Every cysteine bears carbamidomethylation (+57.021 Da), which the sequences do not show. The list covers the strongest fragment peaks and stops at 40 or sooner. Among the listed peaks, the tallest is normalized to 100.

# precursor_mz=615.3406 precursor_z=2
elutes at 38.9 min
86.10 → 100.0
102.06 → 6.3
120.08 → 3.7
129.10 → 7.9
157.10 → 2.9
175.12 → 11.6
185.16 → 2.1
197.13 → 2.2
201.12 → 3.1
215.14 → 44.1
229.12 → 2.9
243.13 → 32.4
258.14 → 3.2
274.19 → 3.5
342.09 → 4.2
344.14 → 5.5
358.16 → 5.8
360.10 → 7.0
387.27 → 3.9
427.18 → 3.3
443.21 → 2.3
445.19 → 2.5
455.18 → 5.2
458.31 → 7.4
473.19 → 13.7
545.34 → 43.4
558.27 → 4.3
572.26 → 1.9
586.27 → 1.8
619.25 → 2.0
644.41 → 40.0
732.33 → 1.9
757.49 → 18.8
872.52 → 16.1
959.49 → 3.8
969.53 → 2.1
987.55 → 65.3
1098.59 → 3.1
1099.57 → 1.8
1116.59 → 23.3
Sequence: IEDDLVSALVR
Conf.: very strong, 99%
Mods: none
Mass error: +0.3 ppm
Intensity explained: 94%
Organism: Homo sapiens
Measured neutral mass: 1228.667 Da
Order taken from the database: none
Assignments: 86.10 = immonium L/I | 102.06 = immonium E | 175.12 = y1 | 201.12 = internal-DL-CO | 215.14 = a2 | 229.12 = internal-DL | 243.13 = b2 | 258.14 = internal-VSA | 274.19 = y2 | 342.09 = internal-EDD-H2O | 344.14 = internal-DDL | 358.16 = b3 | 360.10 = internal-EDD | 387.27 = y3 | 443.21 = internal-DDLV | 445.19 = a4 | 455.18 = b4-H2O | 458.31 = y4 | 473.19 = b4 | 545.34 = y5 | 558.27 = a5 | 586.27 = b5 | 644.41 = y6 | 757.49 = y7 | 872.52 = y8 | 969.53 = y9-H2O | 987.55 = y9 | 1098.59 = y10-H2O | 1099.57 = y10-NH3 | 1116.59 = y10

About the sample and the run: Species: Homo sapiens. Recorded for this sample: run type: fraction series; strain: Hep3B; material: cells; health: hepatocellular carcinoma; method: Q Exactive, data-dependent LC-MS/MS; fraction: fraction 5. Dissociation method: HCD.